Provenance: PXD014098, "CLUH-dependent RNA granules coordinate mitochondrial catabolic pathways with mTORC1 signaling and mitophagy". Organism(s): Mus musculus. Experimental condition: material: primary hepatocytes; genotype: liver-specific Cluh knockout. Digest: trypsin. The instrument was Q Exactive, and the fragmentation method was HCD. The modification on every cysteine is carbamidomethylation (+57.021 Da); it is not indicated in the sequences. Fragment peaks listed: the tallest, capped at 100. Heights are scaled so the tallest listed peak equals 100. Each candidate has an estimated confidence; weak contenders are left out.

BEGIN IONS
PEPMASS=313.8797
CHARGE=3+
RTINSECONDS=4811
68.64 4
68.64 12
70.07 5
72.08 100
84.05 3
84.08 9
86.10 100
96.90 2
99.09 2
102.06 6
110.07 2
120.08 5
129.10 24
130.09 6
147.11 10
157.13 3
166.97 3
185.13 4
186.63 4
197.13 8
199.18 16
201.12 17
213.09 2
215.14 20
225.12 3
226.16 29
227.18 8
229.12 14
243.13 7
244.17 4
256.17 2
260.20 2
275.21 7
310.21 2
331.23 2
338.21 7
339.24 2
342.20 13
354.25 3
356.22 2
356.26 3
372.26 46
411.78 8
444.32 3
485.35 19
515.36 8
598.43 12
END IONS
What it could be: {"VELLLPKK": "99%"}
Monoisotopic mass: 938.6165 Da
Explained intensity: 88%
From protein: Mitochondrial pyruvate carrier 2 (Mpc2, Q9D023)
Position in protein: 20-27
Taxon: Mus musculus
Observed mass: 938.617 Da
Stretches of unproven order: V1-E2
Peak annotations:
- 70.07: P immonium
- 72.08: V immonium
- 84.05: E-H2O immonium
- 84.08: K-NH3 immonium
- 86.10: L/I immonium
- 102.06: E immonium
- 129.10: y1-H2O
- 130.09: y1-NH3
- 147.11: y1
- 186.63: y3 2+
- 199.18: internal LL-CO
- 201.12: a2
- 215.14: internal EL-CO
- 225.12: internal EL-H2O
- 226.16: internal PK
- 227.18: internal LL
- 229.12: b2
- 243.13: internal EL
- 275.21: y2
- 338.21: internal ELL-H2O
- 339.24: internal LPK
- 342.20: b3
- 354.25: y3-H2O
- 356.22: internal ELL
- 356.26: y6 2+
- 372.26: y3
- 411.78: y7-H2O 2+
- 485.35: y4
- 598.43: y5